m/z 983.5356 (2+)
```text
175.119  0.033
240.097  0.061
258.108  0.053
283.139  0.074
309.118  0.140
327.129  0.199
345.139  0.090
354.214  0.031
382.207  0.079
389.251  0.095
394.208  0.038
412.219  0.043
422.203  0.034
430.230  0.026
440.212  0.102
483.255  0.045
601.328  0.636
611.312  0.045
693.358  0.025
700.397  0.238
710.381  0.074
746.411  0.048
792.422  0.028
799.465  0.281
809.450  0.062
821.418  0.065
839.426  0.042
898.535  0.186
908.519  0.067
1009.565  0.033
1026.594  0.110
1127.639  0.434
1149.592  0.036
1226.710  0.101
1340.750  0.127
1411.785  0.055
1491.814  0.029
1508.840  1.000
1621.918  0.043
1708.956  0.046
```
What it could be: {"EQSLPANVTQVVVPDTLR": "99%"}
Chemical formula: C85H144N24O29; Calculated monoisotopic mass: 1965.0531 Da; Error: +1.8 ppm; Bonds covered: 14 of 17; Source protein: UDP-N-acetylmuramoyl-L-alanyl-D-glutamate--L-lysine ligase (murE, P65479); Order not fixed by the main ion series: E1-Q2, P14-D15, T16-L17
Annotation:
  175.119 y1
  240.097 b2-H2O
  258.108 b2
  283.139 internal PAN
  327.129 b3-H2O
  345.139 b3
  382.207 internal PANV
  389.251 y3
  440.212 b4-H2O
  483.255 internal PANVT
  601.328 y5
  611.312 internal PANVTQ
  700.397 y6
  746.411 y14-NH3^2
  799.465 y7
  821.418 b8-H2O
  839.426 b8
  898.535 y8
  1009.565 y9-NH3
  1026.594 y9
  1127.639 y10
  1149.592 b11-H2O
  1226.710 y11
  1340.750 y12
  1411.785 y13
  1491.814 y14-NH3
  1508.840 y14
  1621.918 y15
  1708.956 y16

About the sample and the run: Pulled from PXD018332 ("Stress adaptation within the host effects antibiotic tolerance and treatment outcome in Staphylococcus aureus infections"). Organism of origin: Staphylococcus aureus. Conditions of this sample: extract: insoluble protein fraction, trypsin digest. Proteins were subjected to digestion with trypsin. Acquisition was done on Q Exactive.